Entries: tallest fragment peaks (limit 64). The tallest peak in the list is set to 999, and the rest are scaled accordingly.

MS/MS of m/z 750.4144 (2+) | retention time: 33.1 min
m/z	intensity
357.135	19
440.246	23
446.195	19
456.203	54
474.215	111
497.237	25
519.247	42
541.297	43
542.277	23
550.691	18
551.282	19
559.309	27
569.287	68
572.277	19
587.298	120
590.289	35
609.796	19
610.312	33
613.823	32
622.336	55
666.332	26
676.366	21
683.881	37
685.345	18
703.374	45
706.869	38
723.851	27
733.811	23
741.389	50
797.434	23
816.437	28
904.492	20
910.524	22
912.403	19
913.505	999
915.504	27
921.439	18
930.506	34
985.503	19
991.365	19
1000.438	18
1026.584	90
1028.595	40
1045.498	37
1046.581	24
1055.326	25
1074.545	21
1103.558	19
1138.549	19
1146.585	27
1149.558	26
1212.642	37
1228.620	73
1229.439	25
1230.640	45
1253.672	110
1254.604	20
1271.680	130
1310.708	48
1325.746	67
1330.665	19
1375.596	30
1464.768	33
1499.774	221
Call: SSLGEIPILASEQR, probability 90%
Mods: none | Molecular formula: C64H110N18O23 | Precursor error: +10.1 ppm | Share of listed intensity explained: 51% | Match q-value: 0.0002 | Organism: Periconia digitata
Marked peaks:
- y4, 519.247
- y5, 590.289
- y6, 703.374
- y8, 913.505
- y9, 1026.584
- y11, 1212.642
- y12, 1325.746
- b5, 474.215
- b6, 587.298
- b8, 797.434
- b9, 910.524
- y5-H2O, 572.277
- b5-H2O, 456.203
- b6-H2O, 569.287
- b7-H2O, 666.332
- parent-H2O++, 741.389

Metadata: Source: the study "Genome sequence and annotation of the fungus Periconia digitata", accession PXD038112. The sample under study is from Periconia digitata. Experimental condition: strain: Y3 (CNCM I-4278); material: mycelium. Protease for the digest: trypsin. Acquisition was done on timsTOF Pro.